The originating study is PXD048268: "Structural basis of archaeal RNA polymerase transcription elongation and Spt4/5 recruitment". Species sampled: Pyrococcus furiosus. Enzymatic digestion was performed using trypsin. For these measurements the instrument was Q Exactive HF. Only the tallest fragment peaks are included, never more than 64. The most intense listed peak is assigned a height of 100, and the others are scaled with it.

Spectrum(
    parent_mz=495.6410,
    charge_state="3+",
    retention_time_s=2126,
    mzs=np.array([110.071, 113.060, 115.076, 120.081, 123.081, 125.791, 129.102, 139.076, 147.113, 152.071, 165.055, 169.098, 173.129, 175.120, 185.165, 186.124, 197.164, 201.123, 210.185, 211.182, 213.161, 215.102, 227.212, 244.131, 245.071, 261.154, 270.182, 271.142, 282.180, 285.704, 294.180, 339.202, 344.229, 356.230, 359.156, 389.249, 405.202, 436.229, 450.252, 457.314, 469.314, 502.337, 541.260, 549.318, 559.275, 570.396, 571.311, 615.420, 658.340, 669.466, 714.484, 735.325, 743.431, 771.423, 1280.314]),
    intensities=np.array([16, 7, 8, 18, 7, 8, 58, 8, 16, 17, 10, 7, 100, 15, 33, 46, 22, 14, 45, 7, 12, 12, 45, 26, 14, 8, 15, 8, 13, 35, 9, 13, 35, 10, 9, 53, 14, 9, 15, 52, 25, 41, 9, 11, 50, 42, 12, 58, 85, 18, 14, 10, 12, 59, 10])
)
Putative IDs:
- LTEEGKLVLTILR (confidence 90%)
PTMs: none | Formula: C67H121N17O20 | Calculated mass: 1483.8974 Da | Precursor mass error: +2.5 ppm | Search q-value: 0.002 | Source protein: Transcriptional regulator (PFDSM3638_08550, A0A5C0XRT5) | Taxon: Pyrococcus furiosus | Residues whose order the peaks leave open: L1-K6, T10-L12
Peaks accounted for: 175.120: y1, 502.337: y4, 615.420: y5, 658.340: b6, 714.484: y6, 743.431: a7, 771.423: b7